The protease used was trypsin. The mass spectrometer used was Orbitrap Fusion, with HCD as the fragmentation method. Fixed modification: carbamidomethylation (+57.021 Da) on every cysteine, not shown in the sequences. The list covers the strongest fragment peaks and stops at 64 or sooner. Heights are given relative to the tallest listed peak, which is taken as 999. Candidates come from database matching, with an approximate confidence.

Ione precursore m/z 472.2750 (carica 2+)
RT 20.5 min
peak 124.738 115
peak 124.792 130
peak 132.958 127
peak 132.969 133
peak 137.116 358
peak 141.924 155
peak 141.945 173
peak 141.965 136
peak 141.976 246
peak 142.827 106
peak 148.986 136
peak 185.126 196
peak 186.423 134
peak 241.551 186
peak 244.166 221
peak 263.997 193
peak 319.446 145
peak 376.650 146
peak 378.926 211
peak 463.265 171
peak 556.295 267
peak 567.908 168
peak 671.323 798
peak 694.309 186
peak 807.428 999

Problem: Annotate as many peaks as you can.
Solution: 185.13 (y1) | 556.30 (y4) | 671.32 (y5) | 807.43 (y6) | 463.27 (prec-H2O^2)

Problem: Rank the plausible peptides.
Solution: K(+8)K(+8)DELER(+10) (prob. 99%)

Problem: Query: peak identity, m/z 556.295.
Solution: The peak at m/z 556.295 is the ion y4, which here means the last 4 residues (ELER), charge 1+.